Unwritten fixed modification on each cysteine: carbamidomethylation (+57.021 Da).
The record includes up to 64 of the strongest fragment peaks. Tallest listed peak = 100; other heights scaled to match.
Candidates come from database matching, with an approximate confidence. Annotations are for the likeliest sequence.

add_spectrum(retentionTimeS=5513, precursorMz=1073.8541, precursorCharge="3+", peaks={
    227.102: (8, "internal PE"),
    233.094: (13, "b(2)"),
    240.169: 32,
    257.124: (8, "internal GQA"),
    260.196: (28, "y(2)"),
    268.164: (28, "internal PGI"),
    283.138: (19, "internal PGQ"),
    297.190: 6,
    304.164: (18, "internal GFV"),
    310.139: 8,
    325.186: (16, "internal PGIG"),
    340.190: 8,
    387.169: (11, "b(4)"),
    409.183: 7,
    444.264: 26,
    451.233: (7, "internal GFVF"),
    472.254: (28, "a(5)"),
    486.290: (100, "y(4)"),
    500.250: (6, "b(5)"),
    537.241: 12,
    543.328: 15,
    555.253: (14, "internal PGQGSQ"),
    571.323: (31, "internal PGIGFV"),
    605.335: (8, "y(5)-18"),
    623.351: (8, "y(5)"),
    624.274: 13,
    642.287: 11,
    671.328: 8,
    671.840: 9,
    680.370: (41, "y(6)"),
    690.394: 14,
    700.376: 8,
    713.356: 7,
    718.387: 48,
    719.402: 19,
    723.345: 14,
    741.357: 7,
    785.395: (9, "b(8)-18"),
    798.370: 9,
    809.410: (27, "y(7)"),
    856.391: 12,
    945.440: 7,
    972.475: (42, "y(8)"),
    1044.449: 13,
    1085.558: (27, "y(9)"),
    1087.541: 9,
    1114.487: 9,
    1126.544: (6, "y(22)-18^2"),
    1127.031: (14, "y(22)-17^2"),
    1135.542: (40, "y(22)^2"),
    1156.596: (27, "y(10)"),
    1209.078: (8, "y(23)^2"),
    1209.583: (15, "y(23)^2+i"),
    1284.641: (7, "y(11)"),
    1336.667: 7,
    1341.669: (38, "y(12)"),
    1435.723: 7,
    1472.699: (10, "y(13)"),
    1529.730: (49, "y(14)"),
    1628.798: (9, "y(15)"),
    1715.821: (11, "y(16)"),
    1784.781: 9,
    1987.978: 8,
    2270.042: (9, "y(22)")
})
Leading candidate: MTPGIGFVFPGQGSQSVGMGQALYEGHPELK
Confidence: 99%
Modified residues: none
Formula: C144H219N37O43S2
Theoretical neutral mass: 3218.5529 Da
Precursor error: -3.9 ppm
Share of listed intensity explained: 67%
Bonds covered: 19 of 30
Protein match: Malonyl CoA-acyl carrier protein transacylase (fabD, A0A0K2G8B4)
Species: Nitrospira moscoviensis
Neutral mass: 3218.540 Da

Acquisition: Taxon: Nitrospira moscoviensis. Conditions of this sample: run type: fraction series; strain: M-1; genome: NZ_CP011801.1; material: cells; medium: NOB mineral salts medium with nitrite; setting: membrane bioreactor, steady state; extract: soluble protein fraction, high pH reversed-phase fractionated; fraction: high pH fraction 7. Digestion enzyme: trypsin. Data acquired on Q Exactive.